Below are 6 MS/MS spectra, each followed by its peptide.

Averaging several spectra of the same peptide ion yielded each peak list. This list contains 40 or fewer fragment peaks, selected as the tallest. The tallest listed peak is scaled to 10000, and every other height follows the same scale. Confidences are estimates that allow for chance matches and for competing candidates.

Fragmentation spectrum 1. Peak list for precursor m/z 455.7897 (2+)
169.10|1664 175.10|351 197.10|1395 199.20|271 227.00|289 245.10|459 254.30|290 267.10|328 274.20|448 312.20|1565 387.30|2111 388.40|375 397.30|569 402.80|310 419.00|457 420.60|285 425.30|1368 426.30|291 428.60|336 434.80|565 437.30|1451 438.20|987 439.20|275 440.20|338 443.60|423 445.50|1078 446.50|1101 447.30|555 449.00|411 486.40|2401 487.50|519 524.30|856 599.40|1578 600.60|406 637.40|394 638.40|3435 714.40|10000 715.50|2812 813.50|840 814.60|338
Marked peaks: 175.10 (y1), 274.20 (y2), 387.30 (y3), 486.40 (y4), 599.40 (y5), 714.40 (y6), 813.50 (y7), 197.10 (b2), 312.20 (b3), 425.30 (b4), 524.30 (b5), 637.40 (b6), 169.10 (a2), 397.30 (a4), 388.40 (y3 13C), 426.30 (b4 13C), 487.50 (y4 13C), 600.60 (y5 13C), 715.50 (y6 13C), 814.60 (y7 13C)
First choice: PVDLVIVR (prob. 0.99)
Mods: none; Elemental formula: C42H75N11O11; Calculated monoisotopic mass: 909.5648 Da; Matched intensity: 69%; Source protein: Homoisocitrate dehydrogenase (lys12, O14104); Location: 119-126

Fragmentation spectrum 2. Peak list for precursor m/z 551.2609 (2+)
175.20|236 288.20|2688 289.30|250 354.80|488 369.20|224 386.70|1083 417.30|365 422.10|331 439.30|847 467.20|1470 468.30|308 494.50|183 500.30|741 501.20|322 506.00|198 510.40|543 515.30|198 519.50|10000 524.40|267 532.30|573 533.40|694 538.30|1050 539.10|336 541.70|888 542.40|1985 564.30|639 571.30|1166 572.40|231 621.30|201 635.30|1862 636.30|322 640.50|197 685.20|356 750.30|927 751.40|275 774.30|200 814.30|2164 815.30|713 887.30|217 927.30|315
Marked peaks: 175.20 (y1), 288.20 (y2), 417.30 (y3), 564.30 (y4), 635.30 (y5), 386.70 (y6 2+), 467.20 (b4), 538.30 (b5), 685.20 (b6), 814.30 (b7), 927.30 (b8), 439.30 (a4), 542.40 (prec-H2O 2+), 468.30 (b4 13C), 636.30 (y5 13C), 815.30 (b7 13C)
First choice: Q[Gln->pyro-Glu]FAHAM[Oxidation]ELR (prob. 0.99)
Mods: cyclisation to pyroglutamate on Q1 and oxidation on M6; Elemental formula: C48H72N14O14S; Calculated monoisotopic mass: 1100.5073 Da; Matched intensity: 45%; Source protein: ATP-dependent 6-phosphofructokinase (pfk1, O42938); Location: 546-554

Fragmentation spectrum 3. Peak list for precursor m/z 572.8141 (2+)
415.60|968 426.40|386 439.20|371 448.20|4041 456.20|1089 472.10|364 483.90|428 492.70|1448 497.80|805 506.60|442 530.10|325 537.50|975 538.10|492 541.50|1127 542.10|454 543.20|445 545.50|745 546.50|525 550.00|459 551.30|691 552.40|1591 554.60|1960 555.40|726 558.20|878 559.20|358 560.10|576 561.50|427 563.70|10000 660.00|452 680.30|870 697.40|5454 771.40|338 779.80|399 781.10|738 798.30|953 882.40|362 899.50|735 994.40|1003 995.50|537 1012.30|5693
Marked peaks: 448.20 (y4), 456.20 (b4), 697.40 (b6), 798.30 (b7), 899.50 (b8), 1012.30 (b9), 558.20 (y5-H2O), 439.20 (b4-NH3), 551.30 (b5-H2O), 552.40 (b5-NH3), 680.30 (b6-NH3), 882.40 (b8-NH3), 994.40 (b9-H2O), 563.70 (prec-H2O 2+)
First choice: LIDNIQTTIN (prob. 0.99)
Mods: none; Elemental formula: C49H85N13O18; Calculated monoisotopic mass: 1143.6136 Da; Matched intensity: 67%; Source protein: Pantoate--beta-alanine ligase (pan6, Q09673); Location: 274-283

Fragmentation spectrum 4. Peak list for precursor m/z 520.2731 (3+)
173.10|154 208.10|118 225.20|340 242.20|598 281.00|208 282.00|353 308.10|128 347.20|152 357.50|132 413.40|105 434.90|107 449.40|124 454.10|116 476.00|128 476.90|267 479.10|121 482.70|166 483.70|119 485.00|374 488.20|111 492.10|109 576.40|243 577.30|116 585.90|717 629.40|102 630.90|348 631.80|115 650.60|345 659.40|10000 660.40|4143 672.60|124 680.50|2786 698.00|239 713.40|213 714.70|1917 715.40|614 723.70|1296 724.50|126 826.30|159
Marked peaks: 576.40 (y5), 713.40 (y6), 585.90 (y10 2+), 659.40 (y11 2+), 723.70 (y12 2+), 225.20 (b2-NH3), 715.40 (b6-H2O), 698.00 (b12-H2O 2+), 714.70 (y12-H2O 2+ or y12-NH3 2+), 577.30 (y5 13C)
First choice: IQFC[Carbamidomethyl]LALHNDSIK (prob. 0.99)
Mods: carbamidomethylation on C4; Elemental formula: C69H111N19O20S; Calculated monoisotopic mass: 1557.7973 Da; Matched intensity: 57%; Source protein: Probable 26S proteasome regulatory subunit rpn3 (rpn3, O42897); Location: 443-455

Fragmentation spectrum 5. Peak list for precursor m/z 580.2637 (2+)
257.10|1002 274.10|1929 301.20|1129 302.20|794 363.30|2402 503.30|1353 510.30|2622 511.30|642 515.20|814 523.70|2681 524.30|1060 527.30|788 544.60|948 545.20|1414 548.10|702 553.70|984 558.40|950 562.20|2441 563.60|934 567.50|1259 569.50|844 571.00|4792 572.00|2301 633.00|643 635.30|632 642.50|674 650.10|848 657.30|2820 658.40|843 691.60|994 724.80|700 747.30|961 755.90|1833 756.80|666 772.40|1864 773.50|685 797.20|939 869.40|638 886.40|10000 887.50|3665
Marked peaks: 363.30 (y3), 510.30 (y4), 657.30 (y5), 772.40 (y6), 886.40 (y7), 523.70 (y8 2+), 274.10 (b2), 503.30 (b4), 797.20 (b6), 869.40 (y7-NH3), 571.00 (prec-H2O 2+), 511.30 (y4 13C), 658.40 (y5 13C), 773.50 (y6 13C), 887.50 (y7 13C)
First choice: LC[Carbamidomethyl]NDFFSTR (prob. 0.99)
Mods: carbamidomethylation on C2; Elemental formula: C50H74N14O16S; Calculated monoisotopic mass: 1158.5128 Da; Matched intensity: 59%; Source protein: Uncharacterized AIM2 family protein C30D10.14 (SPBC30D10.14, O14359); Location: 98-106

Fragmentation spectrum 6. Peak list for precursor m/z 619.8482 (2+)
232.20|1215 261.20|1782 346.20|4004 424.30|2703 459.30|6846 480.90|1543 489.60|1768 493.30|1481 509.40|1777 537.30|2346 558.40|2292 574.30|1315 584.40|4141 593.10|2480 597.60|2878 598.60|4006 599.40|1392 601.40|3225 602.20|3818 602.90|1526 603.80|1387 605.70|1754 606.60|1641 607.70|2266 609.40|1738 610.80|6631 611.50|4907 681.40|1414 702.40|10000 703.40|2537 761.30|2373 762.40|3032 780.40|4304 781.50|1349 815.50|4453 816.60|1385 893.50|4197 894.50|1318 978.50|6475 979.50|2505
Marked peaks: 232.20 (y2), 346.20 (y3), 459.30 (y4), 558.40 (y5), 702.40 (y7), 815.50 (y8), 978.50 (y9), 261.20 (b2), 424.30 (b3), 537.30 (b4), 681.40 (b6), 780.40 (b7), 893.50 (b8), 480.90 (y9-H2O 2+), 762.40 (b7-H2O), 509.40 (a4), 610.80 (prec-H2O 2+), 703.40 (y7 13C), 781.50 (b7 13C), 816.60 (y8 13C), 894.50 (b8 13C), 979.50 (y9 13C)
First choice: LFYLSGVLNGR (prob. 0.99)
Mods: none; Elemental formula: C58H91N15O15; Calculated monoisotopic mass: 1237.6819 Da; Matched intensity: 63%; Source protein: Ribosome biogenesis protein bms1 (bms1, O94653); Location: 208-218

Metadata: The sample originates from Schizosaccharomyces pombe. Precursors were fragmented using CID. Fragment masses are of low resolution, good to about 0.5 m/z.